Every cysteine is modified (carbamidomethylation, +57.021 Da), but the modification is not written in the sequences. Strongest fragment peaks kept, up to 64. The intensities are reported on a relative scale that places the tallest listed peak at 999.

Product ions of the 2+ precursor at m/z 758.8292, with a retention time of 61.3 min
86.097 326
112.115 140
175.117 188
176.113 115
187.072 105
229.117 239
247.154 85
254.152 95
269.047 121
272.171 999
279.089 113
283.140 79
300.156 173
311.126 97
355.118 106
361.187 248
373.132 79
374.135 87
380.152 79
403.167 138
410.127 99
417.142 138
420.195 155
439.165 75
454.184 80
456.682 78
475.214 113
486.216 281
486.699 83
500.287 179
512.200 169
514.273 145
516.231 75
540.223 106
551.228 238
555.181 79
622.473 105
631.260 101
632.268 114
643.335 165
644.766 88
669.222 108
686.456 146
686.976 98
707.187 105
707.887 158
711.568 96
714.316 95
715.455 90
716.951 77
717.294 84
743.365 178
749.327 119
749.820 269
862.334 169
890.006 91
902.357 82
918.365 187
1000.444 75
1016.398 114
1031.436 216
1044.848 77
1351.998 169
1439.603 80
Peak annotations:
imm L/I	86.097
y1	175.117
b2	229.117
y2	272.171
b3	300.156
internal DAGE	373.132
b5	486.216
y8^2+	516.231
y11^2+	644.766
b7	714.316
parent-18^2+	749.820
y7	918.365
y8	1031.436
Suggested sequence: IDAGELDDWDDPR
ID confidence: secure
Monoisotopic mass: 1515.6478 Da; Error: -2.6 ppm; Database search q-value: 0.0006; Source protein: Glutamate--tRNA ligase (gltX, I3R853); Observed mass: 1515.644 Da; Order taken from the database: I1-D2, G4-E5, D8-D11

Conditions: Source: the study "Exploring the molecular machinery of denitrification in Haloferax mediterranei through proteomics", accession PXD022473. The origin of the sample is Haloferax mediterranei ATCC 33500. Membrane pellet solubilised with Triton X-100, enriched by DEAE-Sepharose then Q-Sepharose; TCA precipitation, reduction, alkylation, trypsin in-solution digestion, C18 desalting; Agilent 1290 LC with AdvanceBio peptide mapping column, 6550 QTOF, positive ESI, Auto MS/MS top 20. Sample details: strain: R-4 (ATCC 33500); material: membrane fraction (detergent micelles); genotype: wild type; treatment: anaerobic with 50 mM nitrate (denitrifying); time: 6 days anaerobic incubation; medium: 20% salt water with 0.5% yeast extract; extract: Triton X-100 solubilised membrane proteins; method: reversed-phase peptide LC, positive ESI QTOF, Auto MS/MS. Digestion was done with trypsin. Note that fragmentation was by CID.